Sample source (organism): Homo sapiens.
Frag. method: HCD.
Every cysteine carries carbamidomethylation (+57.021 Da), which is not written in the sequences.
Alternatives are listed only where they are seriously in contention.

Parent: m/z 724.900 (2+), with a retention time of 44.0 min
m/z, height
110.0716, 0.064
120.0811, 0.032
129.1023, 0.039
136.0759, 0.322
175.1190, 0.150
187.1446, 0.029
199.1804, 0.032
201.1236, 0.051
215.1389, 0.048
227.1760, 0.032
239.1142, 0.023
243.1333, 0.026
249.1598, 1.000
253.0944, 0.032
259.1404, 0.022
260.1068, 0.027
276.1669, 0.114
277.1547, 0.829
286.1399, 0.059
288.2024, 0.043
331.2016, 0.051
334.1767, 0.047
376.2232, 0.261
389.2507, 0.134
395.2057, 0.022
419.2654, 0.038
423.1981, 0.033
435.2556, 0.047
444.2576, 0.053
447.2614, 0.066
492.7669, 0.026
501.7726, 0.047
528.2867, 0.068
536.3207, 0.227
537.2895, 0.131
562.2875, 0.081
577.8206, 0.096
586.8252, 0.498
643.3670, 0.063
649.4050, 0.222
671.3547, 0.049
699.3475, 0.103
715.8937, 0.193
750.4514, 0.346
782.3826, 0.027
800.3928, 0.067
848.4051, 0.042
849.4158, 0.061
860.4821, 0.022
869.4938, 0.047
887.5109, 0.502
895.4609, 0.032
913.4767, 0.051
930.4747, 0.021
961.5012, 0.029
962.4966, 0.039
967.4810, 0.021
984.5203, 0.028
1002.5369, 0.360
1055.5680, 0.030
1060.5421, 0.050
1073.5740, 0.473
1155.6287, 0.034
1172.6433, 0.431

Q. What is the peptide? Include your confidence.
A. YIVADHTLFLTR (prob. 99%)

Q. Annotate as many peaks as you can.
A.
* 110.0716 = immonium H
* 120.0811 = immonium F
* 136.0759 = immonium Y
* 175.1190 = y1
* 187.1446 = int TL-CO
* 215.1389 = int TL
* 239.1142 = int HT
* 249.1598 = a2
* 253.0944 = int DH
* 276.1669 = y2
* 277.1547 = b2
* 286.1399 = int VAD
* 376.2232 = b3
* 389.2507 = y3
* 419.2654 = a4
* 423.1981 = int VADH
* 435.2556 = y7-H2O++
* 444.2576 = y7++
* 447.2614 = b4
* 492.7669 = y8-H2O++
* 501.7726 = y8++
* 528.2867 = y9-H2O++
* 536.3207 = y4
* 537.2895 = y9++
* 562.2875 = b5
* 577.8206 = y10-H2O++
* 586.8252 = y10++
* 643.3670 = y11++
* 649.4050 = y5
* 671.3547 = a6
* 699.3475 = b6
* 715.8937 = p-H2O++
* 750.4514 = y6
* 782.3826 = b7-H2O
* 800.3928 = b7
* 869.4938 = y7-H2O
* 887.5109 = y7
* 895.4609 = b8-H2O
* 913.4767 = b8
* 984.5203 = y8-H2O
* 1002.5369 = y8
* 1055.5680 = y9-H2O
* 1060.5421 = b9
* 1073.5740 = y9
* 1155.6287 = b10-H2O
* 1172.6433 = y10

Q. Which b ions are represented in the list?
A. b2, b3, b4, b5, b6, b7, b8 and b9.

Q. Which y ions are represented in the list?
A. y1, y2, y3, y4, y5, y6, y7, y8, y9, y10 and y11.